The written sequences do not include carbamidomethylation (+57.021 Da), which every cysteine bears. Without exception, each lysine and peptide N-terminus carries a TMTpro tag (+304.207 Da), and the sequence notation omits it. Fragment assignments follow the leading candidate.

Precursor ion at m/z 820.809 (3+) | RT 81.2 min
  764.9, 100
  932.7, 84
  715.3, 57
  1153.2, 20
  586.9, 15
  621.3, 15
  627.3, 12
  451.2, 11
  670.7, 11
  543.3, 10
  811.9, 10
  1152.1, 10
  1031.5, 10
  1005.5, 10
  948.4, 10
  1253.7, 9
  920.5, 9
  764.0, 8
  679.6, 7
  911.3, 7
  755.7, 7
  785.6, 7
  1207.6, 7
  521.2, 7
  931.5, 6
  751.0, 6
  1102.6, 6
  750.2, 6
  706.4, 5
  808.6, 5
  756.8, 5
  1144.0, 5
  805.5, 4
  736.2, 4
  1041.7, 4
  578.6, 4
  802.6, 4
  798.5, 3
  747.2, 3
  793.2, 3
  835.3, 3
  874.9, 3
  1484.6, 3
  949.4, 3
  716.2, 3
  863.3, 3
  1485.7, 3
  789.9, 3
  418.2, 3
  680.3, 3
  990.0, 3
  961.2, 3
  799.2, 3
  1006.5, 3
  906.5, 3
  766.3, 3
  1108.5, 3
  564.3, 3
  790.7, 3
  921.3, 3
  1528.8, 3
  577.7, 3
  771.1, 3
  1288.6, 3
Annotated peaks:
y1+ +K: 451.2
y2+ +L: 564.3
y6+: 932.7
y7+ +V: 1031.5
y8+ +A: 1102.6
b4+: 736.2
b5+ +V: 835.3
b6+ +L: 948.4
b8++ +HS: 586.9
b10++ +WA: 715.3
b11+ +V: 1528.8
b11++: 764.9
b16++: 1005.5
b6-NH3+: 931.5
b9-H2O++: 670.7
b7++ or y8-NH3++: 543.3
y3+ or b3+: 621.3
b14++ or y14++: 920.5
b6+ iso1: 949.4
Possible sequences:
- TSQDVLHSWAVPTLGLK [99%]
Elemental formula: C100[13C]14H184N24[15N]4O31; Calculated monoisotopic mass: 2459.4033 Da; Share of listed intensity explained: 62%; Bond coverage: 9 of 16; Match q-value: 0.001; Taxon: Homo sapiens; Specificity: one end was not made by the enzyme; Order taken from the database: T1-D4, H7-S8, P12-G15

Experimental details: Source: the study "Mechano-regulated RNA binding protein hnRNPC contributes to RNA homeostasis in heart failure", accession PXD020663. The sample under study is from Homo sapiens. Proteins were cut into peptides with trypsin. Measured on Orbitrap Fusion Lumos (CID). Fragments were measured at unit resolution, so match them within 0.5 m/z.